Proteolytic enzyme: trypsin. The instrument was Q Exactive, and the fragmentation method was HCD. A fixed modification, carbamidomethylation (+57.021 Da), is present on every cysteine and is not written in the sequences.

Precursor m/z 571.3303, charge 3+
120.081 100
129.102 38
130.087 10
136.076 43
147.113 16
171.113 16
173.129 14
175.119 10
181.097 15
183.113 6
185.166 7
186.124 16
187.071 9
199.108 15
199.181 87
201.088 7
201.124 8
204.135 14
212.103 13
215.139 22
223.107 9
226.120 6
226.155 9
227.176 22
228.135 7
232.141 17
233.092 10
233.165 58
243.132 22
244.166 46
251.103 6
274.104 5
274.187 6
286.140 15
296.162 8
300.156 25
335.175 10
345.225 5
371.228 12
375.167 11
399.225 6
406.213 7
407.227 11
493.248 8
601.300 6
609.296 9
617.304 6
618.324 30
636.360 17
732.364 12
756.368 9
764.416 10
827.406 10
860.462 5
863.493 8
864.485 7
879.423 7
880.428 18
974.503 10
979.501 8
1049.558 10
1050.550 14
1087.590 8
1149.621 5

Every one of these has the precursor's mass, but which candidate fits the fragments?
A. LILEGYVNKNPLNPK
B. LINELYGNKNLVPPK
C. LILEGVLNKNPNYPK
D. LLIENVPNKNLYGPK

Candidate C. Matching b and y ions: 3 for A, 4 for B, 9 for C and 3 for D.

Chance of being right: 0.99
Annotated peaks: 147.11 y1, 244.17 y2, 407.23 y3, 618.32 y5, 732.36 y6, 860.46 y7, 974.50 y8, 1087.59 y9, 227.18 b2, 129.10 y1-H2O, 130.09 y1-NH3, 226.16 y2-H2O, 601.30 y5-NH3, 199.18 a2, 286.14 int(EGV), 300.16 int(LEG), 375.17 int(PNY), 399.23 int(LEGV), 136.08 imm(Y)